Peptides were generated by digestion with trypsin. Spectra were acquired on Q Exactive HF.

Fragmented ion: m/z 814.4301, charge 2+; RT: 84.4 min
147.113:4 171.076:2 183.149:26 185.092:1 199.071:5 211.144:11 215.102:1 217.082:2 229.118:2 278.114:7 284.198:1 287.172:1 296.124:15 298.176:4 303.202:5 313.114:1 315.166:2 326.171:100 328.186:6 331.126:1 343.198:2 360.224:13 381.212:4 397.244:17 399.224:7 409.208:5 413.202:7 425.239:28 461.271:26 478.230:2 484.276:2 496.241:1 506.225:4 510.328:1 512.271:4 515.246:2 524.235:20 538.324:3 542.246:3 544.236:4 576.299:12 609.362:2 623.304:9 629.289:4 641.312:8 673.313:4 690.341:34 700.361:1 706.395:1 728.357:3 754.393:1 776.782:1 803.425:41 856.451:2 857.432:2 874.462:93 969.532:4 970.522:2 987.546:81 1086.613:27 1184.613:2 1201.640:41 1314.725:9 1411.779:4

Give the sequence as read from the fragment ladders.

The 2+ precursor at m/z 814.4301 corresponds to a neutral mass of 1626.846 Da.

y ions in order from the C-terminus, measured from water plus a proton (19.018):
y1 147.113: +128.095 = K
y? 303.202: +156.089 = tentatively R, or G + V, order unknown
y? 360.224: +57.022 = G
y? 461.271: +101.047 = T
y? 576.299: +115.028 = D
y? 690.341: +114.042 = N
y? 803.425: +113.084 = L/I
y? 874.462: +71.037 = A
y? 987.546: +113.084 = L/I
y? 1086.613: +99.067 = V
y? 1201.640: +115.027 = D
y? 1314.725: +113.085 = L/I
y? 1411.779: +97.054 = P
The last y ion falls 216.07 short of MH+, which corresponds to tentatively D + T, or E + S, order unknown

Beginning at a proton (1.007), read the b ions from the N-terminus:
b2 217.082: +216.075 = tentatively D + T, or E + S, order unknown
b? 542.246: +325.164 = a gap, left open
b? 641.312: +99.066 = V
b? 754.393: +113.081 = L/I

The steps fix [gap 216.075]PLDVLALNDTG[gap 156.089]K, where a mass stands for residues that they leave open. L is written for L/I.

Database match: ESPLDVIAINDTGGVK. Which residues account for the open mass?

ES accounts for the 216.075 gap (calc. 216.075).
GV accounts for the 156.089 gap (calc. 156.090).
Total: 1626.846 Da calculated, 1626.846 Da from the precursor.

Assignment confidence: 0.99
Matched peaks: 147.113 [y(1)]; 183.149 [PL-CO internal]; 185.092 [SP internal]; 199.071 [b(2)-H2O]; 211.144 [PL internal]; 215.102 [DV internal]; 217.082 [b(2)]; 229.118 [LD internal]; 284.198 [VIA internal]; 296.124 [b(3)-H2O]; 298.176 [SPL internal]; 303.202 [y(3)]; 313.114 [NDT-H2O internal]; 315.166 [TGGV internal]; 326.171 [PLD internal]; 328.186 [LDV internal]; 331.126 [NDT internal]; 343.198 [y(4)-NH3]; 360.224 [y(4)]; 399.224 [DVIA internal]; 409.208 [b(4)-H2O]; 413.202 [SPLD internal]; 425.239 [PLDV internal]; 461.271 [y(5)]; 524.235 [b(5)-H2O]; 538.324 [PLDVI internal]; 542.246 [b(5)]; 576.299 [y(6)]; 609.362 [PLDVIA internal]; 623.304 [b(6)-H2O]; 641.312 [b(6)]; 673.313 [y(7)-NH3]; 690.341 [y(7)]; 706.395 [y(14) 2+]; 754.393 [b(7)]; 803.425 [y(8)]; 856.451 [y(9)-H2O]; 857.432 [y(9)-NH3]; 874.462 [y(9)]; 969.532 [y(10)-H2O]; 970.522 [y(10)-NH3]; 987.546 [y(10)]; 1086.613 [y(11)]; 1184.613 [y(12)-NH3]; 1201.640 [y(12)]; 1314.725 [y(13)]; 1411.779 [y(14)]